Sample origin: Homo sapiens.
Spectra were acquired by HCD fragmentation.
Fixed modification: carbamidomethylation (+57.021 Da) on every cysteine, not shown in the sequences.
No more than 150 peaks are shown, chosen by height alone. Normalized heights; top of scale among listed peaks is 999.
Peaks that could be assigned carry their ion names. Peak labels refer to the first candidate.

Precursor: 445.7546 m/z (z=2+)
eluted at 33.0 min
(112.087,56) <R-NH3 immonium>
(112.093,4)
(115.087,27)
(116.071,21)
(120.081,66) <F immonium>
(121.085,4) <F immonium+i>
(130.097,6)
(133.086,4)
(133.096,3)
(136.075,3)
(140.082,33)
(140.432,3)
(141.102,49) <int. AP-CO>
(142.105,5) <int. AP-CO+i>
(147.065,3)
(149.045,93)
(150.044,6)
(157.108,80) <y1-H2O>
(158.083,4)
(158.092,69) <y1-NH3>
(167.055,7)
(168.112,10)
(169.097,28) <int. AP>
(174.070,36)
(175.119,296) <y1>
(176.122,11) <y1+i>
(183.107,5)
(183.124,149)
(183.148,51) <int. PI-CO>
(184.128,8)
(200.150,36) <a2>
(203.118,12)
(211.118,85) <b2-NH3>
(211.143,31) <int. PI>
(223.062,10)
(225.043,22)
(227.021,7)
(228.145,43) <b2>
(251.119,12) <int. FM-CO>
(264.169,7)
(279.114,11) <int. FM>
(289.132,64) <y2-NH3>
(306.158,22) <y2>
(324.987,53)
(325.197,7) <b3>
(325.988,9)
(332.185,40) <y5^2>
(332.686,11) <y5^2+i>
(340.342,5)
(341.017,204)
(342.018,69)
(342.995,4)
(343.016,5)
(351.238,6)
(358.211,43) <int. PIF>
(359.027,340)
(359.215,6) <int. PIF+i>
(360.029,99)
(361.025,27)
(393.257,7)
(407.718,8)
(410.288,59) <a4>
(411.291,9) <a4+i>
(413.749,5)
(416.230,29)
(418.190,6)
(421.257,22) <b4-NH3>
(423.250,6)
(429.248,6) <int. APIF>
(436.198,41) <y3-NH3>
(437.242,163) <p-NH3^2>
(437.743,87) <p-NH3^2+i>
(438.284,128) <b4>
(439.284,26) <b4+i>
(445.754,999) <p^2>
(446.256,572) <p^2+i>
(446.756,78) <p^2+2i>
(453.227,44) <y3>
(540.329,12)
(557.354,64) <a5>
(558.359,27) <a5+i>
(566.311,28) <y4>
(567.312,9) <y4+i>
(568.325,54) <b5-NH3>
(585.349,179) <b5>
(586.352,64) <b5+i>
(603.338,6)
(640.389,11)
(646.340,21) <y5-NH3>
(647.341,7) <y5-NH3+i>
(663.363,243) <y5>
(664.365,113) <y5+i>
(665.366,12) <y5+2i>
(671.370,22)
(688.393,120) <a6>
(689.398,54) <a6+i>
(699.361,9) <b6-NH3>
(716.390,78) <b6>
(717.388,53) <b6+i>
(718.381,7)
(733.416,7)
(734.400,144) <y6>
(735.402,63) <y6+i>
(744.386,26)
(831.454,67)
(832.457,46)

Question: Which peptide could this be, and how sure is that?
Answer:
- RAPIFMR	99%